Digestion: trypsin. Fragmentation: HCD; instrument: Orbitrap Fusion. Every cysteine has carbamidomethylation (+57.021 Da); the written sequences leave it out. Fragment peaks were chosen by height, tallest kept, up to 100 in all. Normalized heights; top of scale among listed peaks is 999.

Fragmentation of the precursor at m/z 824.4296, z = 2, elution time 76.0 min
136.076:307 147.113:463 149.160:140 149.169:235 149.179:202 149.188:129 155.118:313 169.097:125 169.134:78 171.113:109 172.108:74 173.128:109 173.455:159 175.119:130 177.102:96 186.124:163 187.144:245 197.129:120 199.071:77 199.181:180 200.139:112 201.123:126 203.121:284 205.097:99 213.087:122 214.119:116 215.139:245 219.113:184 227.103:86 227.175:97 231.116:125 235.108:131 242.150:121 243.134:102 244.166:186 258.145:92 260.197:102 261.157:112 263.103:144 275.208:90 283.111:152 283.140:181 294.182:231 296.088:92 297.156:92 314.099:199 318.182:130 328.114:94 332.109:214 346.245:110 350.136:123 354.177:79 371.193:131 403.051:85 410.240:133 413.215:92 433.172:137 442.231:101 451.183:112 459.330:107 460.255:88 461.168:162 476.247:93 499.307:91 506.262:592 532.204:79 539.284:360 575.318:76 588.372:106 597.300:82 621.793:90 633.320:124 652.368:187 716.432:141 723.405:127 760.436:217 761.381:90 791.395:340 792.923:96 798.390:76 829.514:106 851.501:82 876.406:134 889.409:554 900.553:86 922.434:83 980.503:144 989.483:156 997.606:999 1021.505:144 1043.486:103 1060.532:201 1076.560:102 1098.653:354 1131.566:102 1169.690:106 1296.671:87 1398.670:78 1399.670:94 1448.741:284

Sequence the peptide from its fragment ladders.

In neutral form, the 2+ precursor at m/z 824.4296 has a mass of 1646.845 Da.

y series read C-terminus first; origin at water plus a proton (19.018):
y1 147.113: +128.095 = K
y2 275.208: +128.095 = K
y3 346.245: +71.037 = A
y4 459.330: +113.085 = L/I
y5 588.372: +129.042 = E
y6 716.432: +128.060 = Q
y7 829.514: +113.082 = L/I
y8 900.553: +71.039 = A
y9 997.606: +97.053 = P
y10 1098.653: +101.047 = T
y11 1169.690: +71.037 = A
Subtracting the last y ion from MH+: 478.16 = an unassigned stretch

The steps fix {478.16}ATPALQELAKK, where a mass stands for residues that they leave open. Each L may be isoleucine.

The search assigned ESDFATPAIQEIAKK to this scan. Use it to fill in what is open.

ESDF weighs 478.170, for the gap of 478.16.
The whole peptide comes to 1646.852 Da, against 1646.845 measured.

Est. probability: 0.90
Peaks accounted for: 997.61 = y_9, 147.11 = y_1, 539.28 = PAIQE internal, 1098.65 = y_10, 332.11 = b_3, 314.10 = b_3-H2O, 652.37 = PAIQEI internal, 461.17 = b_4-H2O, 716.43 = y_6, 410.24 = PAIQ internal, 371.19 = IQE internal, 350.14 = SDF internal, 346.25 = y_3, 459.33 = y_4, 829.51 = y_7, 1169.69 = y_11, 588.37 = y_5, 442.23 = AIQE internal, 499.31 = y_9²⁺, 275.21 = y_2, 900.55 = y_8, 532.20 = b_5-H2O, 199.07 = b_2-H2O